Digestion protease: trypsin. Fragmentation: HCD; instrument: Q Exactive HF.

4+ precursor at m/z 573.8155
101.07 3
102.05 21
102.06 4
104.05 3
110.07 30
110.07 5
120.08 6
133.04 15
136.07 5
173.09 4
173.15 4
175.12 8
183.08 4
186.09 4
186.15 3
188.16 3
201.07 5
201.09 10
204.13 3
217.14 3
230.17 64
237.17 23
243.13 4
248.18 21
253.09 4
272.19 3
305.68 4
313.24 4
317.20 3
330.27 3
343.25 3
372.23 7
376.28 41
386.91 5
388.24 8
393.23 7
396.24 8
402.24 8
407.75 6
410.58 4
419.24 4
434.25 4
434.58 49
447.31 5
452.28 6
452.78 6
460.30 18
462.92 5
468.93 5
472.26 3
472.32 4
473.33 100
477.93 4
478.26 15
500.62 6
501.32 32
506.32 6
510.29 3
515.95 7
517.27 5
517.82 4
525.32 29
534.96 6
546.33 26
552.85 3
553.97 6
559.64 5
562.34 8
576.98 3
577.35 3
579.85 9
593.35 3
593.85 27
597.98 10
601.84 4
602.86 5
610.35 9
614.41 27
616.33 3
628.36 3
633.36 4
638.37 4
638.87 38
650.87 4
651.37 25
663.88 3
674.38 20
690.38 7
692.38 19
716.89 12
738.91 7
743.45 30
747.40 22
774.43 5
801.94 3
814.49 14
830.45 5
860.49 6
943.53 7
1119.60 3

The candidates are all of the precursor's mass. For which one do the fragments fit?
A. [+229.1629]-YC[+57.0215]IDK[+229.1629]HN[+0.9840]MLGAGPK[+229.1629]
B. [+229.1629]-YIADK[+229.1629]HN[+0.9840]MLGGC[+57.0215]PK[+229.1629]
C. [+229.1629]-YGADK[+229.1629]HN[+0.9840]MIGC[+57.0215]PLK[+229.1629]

[+229.1629]-YIADK[+229.1629]HN[+0.9840]MLGGC[+57.0215]PK[+229.1629], candidate B. The b and y ion matches total 4 for A, 23 for B and 2 for C.

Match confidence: very high
Fragment annotation: {"376.28": "y_1", "473.33": "y_2", "237.17": "y_2(2+)", "633.36": "y_3", "690.38": "y_4", "747.40": "y_5", "860.49": "y_6", "393.23": "b_1", "506.32": "b_2", "577.35": "b_3", "692.38": "b_4", "525.32": "b_5(2+)", "593.85": "b_6(2+)", "396.24": "b_6(3+)", "651.37": "b_7(2+)", "434.58": "b_7(3+)", "716.89": "b_8(2+)", "478.26": "b_8(3+)", "515.95": "b_9(3+)", "801.94": "b_10(2+)", "534.96": "b_10(3+)", "830.45": "b_11(2+)", "553.97": "b_11(3+)", "616.33": "y_3-17", "253.09": "HN[+0.9840] internal", "610.35": "DK[+229.1629]H internal", "104.05": "imm. M", "110.07": "imm. H", "133.04": "imm. C(cam)", "136.07": "imm. Y", "230.17": "cleaved tag"}